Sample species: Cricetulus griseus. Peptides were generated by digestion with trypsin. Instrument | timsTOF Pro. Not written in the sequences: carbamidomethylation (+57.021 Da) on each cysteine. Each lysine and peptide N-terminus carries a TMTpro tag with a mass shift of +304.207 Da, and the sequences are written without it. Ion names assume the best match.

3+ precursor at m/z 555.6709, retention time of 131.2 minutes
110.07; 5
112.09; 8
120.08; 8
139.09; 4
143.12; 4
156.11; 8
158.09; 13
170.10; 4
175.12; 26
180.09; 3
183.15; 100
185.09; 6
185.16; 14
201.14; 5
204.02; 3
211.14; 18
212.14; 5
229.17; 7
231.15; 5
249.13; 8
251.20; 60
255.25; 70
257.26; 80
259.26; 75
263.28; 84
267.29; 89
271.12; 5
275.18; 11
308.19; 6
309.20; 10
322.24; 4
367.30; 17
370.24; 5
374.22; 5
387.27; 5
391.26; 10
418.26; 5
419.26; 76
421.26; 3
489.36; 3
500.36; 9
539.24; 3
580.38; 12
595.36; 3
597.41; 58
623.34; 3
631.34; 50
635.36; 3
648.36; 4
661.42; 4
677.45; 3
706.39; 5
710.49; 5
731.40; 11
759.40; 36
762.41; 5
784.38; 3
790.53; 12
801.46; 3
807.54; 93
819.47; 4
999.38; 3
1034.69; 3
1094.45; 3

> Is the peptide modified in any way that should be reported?
Negative.

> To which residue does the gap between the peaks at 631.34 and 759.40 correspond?
The gap comes to 128.06. The residue that fits is glutamine (Q), residue mass 128.06.

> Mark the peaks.
807.54 [y7] | 419.26 [b1] | 597.41 [y5] | 631.34 [b3] | 759.40 [b4] | 175.12 [y1] | 158.09 [y1-NH3] | 790.53 [y7-NH3] | 580.38 [y5-NH3] | 731.40 [a4] | 391.26 [a1] | 500.36 [y4] | 112.09 [imm(R-NH3)] | 387.27 [y3] | 710.49 [y6] | 370.24 [y3-NH3] | 1034.69 [y9]

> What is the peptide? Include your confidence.
NPDQVPIPIVLR
P(correct): 0.99

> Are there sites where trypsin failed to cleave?
None were missed.

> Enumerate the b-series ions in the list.
b1, b3 and b4.